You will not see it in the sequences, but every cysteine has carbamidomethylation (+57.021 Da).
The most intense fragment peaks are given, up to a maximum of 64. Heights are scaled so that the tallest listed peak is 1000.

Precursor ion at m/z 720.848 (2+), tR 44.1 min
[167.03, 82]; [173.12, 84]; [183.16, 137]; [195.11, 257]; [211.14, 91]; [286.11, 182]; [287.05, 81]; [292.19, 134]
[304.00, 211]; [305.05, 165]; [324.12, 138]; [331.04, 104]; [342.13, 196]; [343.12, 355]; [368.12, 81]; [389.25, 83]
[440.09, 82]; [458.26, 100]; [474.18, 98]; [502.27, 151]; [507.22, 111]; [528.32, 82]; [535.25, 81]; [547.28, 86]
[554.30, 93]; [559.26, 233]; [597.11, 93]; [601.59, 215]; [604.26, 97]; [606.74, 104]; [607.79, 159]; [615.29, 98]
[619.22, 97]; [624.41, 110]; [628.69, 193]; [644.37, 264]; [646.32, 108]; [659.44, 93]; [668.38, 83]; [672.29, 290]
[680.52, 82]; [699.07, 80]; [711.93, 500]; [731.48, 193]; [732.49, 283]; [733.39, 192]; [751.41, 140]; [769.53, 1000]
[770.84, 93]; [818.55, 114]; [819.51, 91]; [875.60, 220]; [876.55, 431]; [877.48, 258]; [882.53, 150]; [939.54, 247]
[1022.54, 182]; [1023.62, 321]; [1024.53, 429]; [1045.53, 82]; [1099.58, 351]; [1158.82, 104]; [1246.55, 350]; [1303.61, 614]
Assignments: 343.12 = y3 | 458.26 = y4 | 769.53 = y7 | 882.53 = y8 | 939.54 = y9 | 1099.58 = y10 | 1246.55 = y11 | 1303.61 = y12 | 195.11 = b2 | 342.13 = b3 | 502.27 = b4 | 324.12 = b3-H2O | 474.18 = a4 | 167.03 = a2 or y1-H2O | 559.26 = y5 or b5 | 672.29 = b6 or y6 | 751.41 = y7-H2O or b7-H2O | 711.93 = parent-H2O++
Candidate peptides:
1. HGFCGIPITDTGR[+10.0083] [0.99]
Matched intensity: 44%
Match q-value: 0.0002
Protein match: Inosine-5'-monophosphate dehydrogenase 2 (IMPDH2, P12268)
Residues: 137-149
Taxon: Homo sapiens
Neutral mass: 1439.681 Da

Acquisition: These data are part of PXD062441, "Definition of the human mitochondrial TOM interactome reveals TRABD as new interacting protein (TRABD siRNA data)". The sample originates from Homo sapiens. Recorded for this sample: strain: HEK293 Flp-In T-REx; material: whole cell lysate; medium: SILAC DMEM high glucose with 10% dialyzed FBS; time: 72 h after siRNA transfection; silac mix: TRABD siRNA versus non-targeting siRNA. Enzymatic digestion was performed using trypsin. Acquisition: HCD on Orbitrap Ascend. Low-resolution MS/MS; allow 0.5 m/z on fragment masses.